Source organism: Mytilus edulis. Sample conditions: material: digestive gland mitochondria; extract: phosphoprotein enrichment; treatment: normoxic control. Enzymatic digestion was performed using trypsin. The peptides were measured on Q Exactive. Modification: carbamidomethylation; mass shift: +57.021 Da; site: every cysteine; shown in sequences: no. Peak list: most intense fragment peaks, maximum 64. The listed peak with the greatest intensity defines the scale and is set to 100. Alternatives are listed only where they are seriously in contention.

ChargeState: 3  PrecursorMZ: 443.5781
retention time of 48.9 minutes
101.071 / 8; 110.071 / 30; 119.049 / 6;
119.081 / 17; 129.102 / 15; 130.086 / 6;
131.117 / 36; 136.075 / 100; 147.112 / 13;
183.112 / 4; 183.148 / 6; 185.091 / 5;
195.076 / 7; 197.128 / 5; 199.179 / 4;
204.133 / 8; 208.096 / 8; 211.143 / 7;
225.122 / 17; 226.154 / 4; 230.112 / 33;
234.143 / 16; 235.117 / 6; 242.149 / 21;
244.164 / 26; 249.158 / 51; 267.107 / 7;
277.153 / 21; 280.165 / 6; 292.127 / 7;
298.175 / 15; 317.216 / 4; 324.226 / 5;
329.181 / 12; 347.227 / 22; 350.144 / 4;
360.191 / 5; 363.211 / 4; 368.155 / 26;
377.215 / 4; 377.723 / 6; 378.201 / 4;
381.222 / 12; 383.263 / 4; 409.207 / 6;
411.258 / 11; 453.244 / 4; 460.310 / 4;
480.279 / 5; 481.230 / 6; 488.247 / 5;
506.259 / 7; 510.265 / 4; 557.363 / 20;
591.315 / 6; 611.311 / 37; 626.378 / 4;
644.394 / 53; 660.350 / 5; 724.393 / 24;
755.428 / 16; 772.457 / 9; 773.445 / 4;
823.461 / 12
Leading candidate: YITQVITEHPK, near certain
Modifications: none
Calculated mass: 1327.7136 Da
Bonds covered: 9 of 10
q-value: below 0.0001
Order taken from the database: Y1-I2
Fragment matches: {"136.075": "imm(Y)", "249.158": "a2", "611.311": "y5", "230.112": "int. TQ", "110.071": "imm(H)", "244.164": "y2", "368.155": "int. TEH", "724.393": "y6", "277.153": "b2", "129.102": "y1-H2O", "147.112": "y1", "329.181": "int. TQV", "823.461": "y7", "381.222": "y3", "101.071": "imm(Q)", "506.259": "b4", "267.107": "int. EH", "130.086": "y1-NH3", "235.117": "int. HP", "360.191": "b3-H2O", "488.247": "b4-H2O", "350.144": "int. TEH-H2O", "363.211": "y3-H2O", "510.265": "y4", "378.201": "b3", "226.154": "y2-H2O"}